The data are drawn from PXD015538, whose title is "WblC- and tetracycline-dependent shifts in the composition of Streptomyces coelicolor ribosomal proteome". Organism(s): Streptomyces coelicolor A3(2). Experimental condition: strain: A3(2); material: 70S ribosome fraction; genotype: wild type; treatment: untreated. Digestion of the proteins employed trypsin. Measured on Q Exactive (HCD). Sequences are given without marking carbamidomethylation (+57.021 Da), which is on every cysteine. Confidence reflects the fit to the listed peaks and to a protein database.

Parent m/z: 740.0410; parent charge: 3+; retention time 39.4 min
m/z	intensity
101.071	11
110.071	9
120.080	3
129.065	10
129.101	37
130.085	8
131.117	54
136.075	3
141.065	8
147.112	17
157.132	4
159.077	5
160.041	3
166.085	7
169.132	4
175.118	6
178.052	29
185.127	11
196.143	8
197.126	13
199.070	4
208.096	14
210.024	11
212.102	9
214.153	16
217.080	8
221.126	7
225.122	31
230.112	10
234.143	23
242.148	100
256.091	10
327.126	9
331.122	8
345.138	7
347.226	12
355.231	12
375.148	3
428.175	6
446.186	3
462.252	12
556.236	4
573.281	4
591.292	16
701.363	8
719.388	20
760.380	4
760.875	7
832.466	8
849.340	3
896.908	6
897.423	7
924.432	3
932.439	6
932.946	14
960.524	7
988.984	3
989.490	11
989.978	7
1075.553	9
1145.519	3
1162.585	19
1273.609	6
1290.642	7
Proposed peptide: IQIAGTDTQQSDQIKEDLSK
Certainty: high
Lower-ranked matches: nothing close
Calculated monoisotopic mass: 2217.1125 Da | Mass error: -5.1 ppm | Explained intensity: 65% | Protein match: Protein translocase subunit SecF (secF, Q53956) | Location: 96-115 | Species: Streptomyces coelicolor | Residues the ladder does not order: I1-Q2, A4-D7, T8-Q9
Ion assignments:
101.071	11	Imm-Q
110.071	9	unassigned
120.080	3	unassigned
129.065	10	int(AG)
129.101	37	y1-H2O
130.085	8	y1-NH3
131.117	54	unassigned
136.075	3	unassigned
141.065	8	int(GT-H2O)
147.112	17	y1
157.132	4	int(IA-CO)
159.077	5	int(GT)
160.041	3	unassigned
166.085	7	unassigned
169.132	4	unassigned
175.118	6	unassigned
178.052	29	unassigned
185.127	11	int(IA)
196.143	8	unassigned
197.126	13	unassigned
199.070	4	int(TD-H2O)
208.096	14	unassigned
210.024	11	unassigned
212.102	9	int(TQ-H2O)
214.153	16	a2
217.080	8	int(TD)
221.126	7	unassigned
225.122	31	b2-NH3
230.112	10	int(TQ)
234.143	23	y2
242.148	100	b2
256.091	10	unassigned
327.126	9	int(DTQ-H2O)
331.122	8	int(QSD)
345.138	7	int(DTQ)
347.226	12	y3
355.231	12	b3
375.148	3	int(GTDT)
428.175	6	unassigned
446.186	3	int(TDTQ)
462.252	12	y4
556.236	4	unassigned
573.281	4	y5-H2O
591.292	16	y5
701.363	8	unassigned
719.388	20	y6
760.380	4	y13++
760.875	7	unassigned
832.466	8	y7
849.340	3	unassigned
896.908	6	unassigned
897.423	7	unassigned
924.432	3	unassigned
932.439	6	y17++
932.946	14	unassigned
960.524	7	y8
988.984	3	y18++
989.490	11	unassigned
989.978	7	unassigned
1075.553	9	y9
1145.519	3	unassigned
1162.585	19	y10
1273.609	6	y11-NH3
1290.642	7	y11